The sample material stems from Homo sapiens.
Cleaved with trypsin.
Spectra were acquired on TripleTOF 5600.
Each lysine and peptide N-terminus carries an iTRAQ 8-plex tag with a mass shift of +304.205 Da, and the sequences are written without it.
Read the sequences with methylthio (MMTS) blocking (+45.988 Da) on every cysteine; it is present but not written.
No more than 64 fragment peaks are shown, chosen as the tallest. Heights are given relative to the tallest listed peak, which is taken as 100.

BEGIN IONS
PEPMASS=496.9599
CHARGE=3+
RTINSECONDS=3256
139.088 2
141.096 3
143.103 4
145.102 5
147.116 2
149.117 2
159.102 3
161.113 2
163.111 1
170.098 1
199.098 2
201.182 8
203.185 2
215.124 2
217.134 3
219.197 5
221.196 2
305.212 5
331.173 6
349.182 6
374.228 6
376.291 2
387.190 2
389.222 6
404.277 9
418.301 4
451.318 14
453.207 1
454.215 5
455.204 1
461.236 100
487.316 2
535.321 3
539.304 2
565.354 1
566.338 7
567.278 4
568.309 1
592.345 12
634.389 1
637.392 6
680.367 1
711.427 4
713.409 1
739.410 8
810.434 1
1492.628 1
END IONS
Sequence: VMGFLADK
ID confidence: confident
Modifications: only the fixed ones | Formula: C54[13C]14H113N15[15N]2O17S | Monoisotopic mass: 1487.8631 Da | Error: -3.5 ppm | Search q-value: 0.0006 | Protein match: Cleavage and polyadenylation specificity factor subunit 3 (CPSF3, Q9UKF6) | Position in protein: 466-473 | Measured neutral mass: 1487.858 Da
Fragment annotation: y1 451.32 | y2 566.34 | y3 637.39 | b1 404.28 | b2 535.32 | b3 592.35 | b4 739.41 | a1 376.29 | whole tag 305.21